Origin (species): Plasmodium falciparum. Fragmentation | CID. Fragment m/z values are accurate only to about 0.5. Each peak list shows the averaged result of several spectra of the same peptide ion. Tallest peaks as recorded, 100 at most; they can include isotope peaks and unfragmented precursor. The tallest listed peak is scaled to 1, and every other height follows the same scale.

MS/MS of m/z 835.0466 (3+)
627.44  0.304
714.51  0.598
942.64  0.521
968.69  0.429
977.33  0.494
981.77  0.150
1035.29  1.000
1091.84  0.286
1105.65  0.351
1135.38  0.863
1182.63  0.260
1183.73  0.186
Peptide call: SFSISS[+79.9663]NIGDYFYDISMVHLK
Conf.: 30%
Runners-up: SFSIS[+79.9663]SNIGDYFYDISMVHLK (25%); SFSISSNIGDY[+79.9663]FYDISMVHLK (10%); SFSISSNIGDYFYDIS[+79.9663]MVHLK (5%)
The fragments leave the site open.
Labelled peaks, assuming the first:
y5	627.44
y6	714.51
y8	942.64
y9	1105.65
y17++	1035.29
y18++	1091.84
y19++	1135.38